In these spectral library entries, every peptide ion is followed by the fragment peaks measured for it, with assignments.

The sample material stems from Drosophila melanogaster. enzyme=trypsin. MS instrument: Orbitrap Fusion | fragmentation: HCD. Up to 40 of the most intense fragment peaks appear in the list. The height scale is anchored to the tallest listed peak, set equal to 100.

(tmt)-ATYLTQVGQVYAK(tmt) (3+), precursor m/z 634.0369
136.076 9 Imm-Y
183.113 5
186.087 12 internal-GQ
200.139 5
212.103 5 internal-TQ-H2O
230.114 10 internal-TQ
230.170 18 whole tag
240.134 4
285.156 11 internal-QVG
301.207 5 b1
339.705 4
376.276 39 y1
381.223 26
389.737 6
390.228 8
402.255 13 b2
445.253 9
447.313 54 y2
537.324 6 a3
547.308 3 b3-H2O
565.318 59 b3
610.376 100 y3
650.408 6 a4
678.403 61 b4
709.445 28 y4
735.425 4
761.440 23 b5-H2O
779.451 29 b5
796.477 8
820.477 3 y5-NH3
837.504 6 y5
877.499 5 y6-NH3
879.515 8 a6
889.499 13 b6-H2O
894.525 18 y6
907.510 46 b6
993.594 3 y7
1006.578 7 b7
1063.599 8 b8
1191.658 3 b9
Conf.: confident, 99%

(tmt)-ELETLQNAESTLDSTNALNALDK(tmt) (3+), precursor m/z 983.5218
158.092 8 internal-NA-CO
186.087 17 internal-NA
230.170 63 whole tag
243.109 13 internal-QN
315.129 8 internal-NAE
359.212 18 b1
374.166 7 internal-STNA
376.275 100 y1
399.233 11
408.238 10
472.296 17 b2
489.193 10
491.302 53 y2
529.289 15
564.808 41
573.343 7 a3
601.339 54 b3
604.386 46 y3
658.361 7
674.392 8 a4
675.423 43 y4
684.376 27 b4-H2O
702.386 92 b4
772.439 10 y5-NH3
787.476 11 a5
789.466 65 y5
797.460 17 b5-H2O
815.471 88 b5
832.497 8
902.551 44 y6
915.534 8 a6
943.529 69 b6
973.587 18 y7
1057.571 37 b7
1087.630 15 y8
1128.608 26 b8
1257.651 26 b9
1344.681 9 b10
1390.735 11 y11
1427.719 7 b11-H2O
Conf.: confident, 99%

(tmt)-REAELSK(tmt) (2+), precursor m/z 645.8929
176.160 4
188.160 3
230.171 50 whole tag
344.250 25
369.245 5
376.276 13 y1
386.272 18 b1
463.309 12 y2
487.320 3 a2
498.289 6 b2-NH3
515.315 5 b2
558.318 4
558.820 5
567.331 7
568.335 7
569.326 4 b3-NH3
576.394 15 y3
615.879 6
624.884 11
628.377 3
636.890 11 precursor-H2O 2+
637.383 100 precursor-NH3 2+
687.401 4 a4
698.369 11 b4-NH3
705.437 4 y4
715.396 13 b4
776.474 10 y5
811.454 5 b5-NH3
887.510 5 y6-H2O
905.518 12 y6
915.513 4 b6
916.498 4
933.524 20
1061.619 7
1115.631 7
1116.631 13
1118.637 13
1132.656 14
1133.655 36
1135.661 40
Conf.: confident, 99%

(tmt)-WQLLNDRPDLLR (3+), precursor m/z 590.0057
155.081 13
158.092 10 y1-NH3
159.092 15 Imm-W
175.119 62 y1
230.170 61 whole tag
260.124 48
315.259 12
343.254 34
376.275 31
385.237 24 y6 2+
401.286 53 y3
414.291 12
416.249 17 b1
485.328 23
516.313 12 y4
539.339 14
544.308 51 b2
613.366 42 y5
653.381 17
657.393 34 b3
684.366 50 b9 2+
684.868 100
701.418 16
702.421 30
741.410 19
770.427 10
770.474 13 b4
783.955 13
786.434 18
787.437 19
801.489 18
805.944 22
806.445 35
856.459 11
873.466 11
874.470 16
902.537 22
981.510 13 y8-NH3
999.546 11 b6
1000.548 12 b6 iso1
Conf.: confident, 99%

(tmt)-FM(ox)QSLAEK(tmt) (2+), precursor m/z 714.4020
176.160 2
188.160 2
230.170 31 whole tag
288.203 2
349.243 25 a1
376.275 13 y1
377.238 11 b1
460.275 5 b2-CH4SO
505.318 7 y2
524.274 2 b2
560.339 2
576.355 10 y3
588.334 5 b3-CH4SO
639.876 8
647.369 2
673.398 2
673.891 3
675.366 6 b4-CH4SO
681.901 5
682.402 100 precursor-CH4SO 2+
689.439 6 y4
706.890 4
760.455 2
776.471 8 y5
788.450 7 b5-CH4SO
830.483 2
859.487 6 b6-CH4SO
887.503 4 y6-NH3
904.530 4 y6
960.537 2
987.568 10 y7-CH4SO
988.529 5 b7-CH4SO
1006.541 2
1134.635 5
1188.655 2
1189.653 2
1205.672 6
1206.671 18
1208.678 15
1270.670 3
Conf.: confident, 99%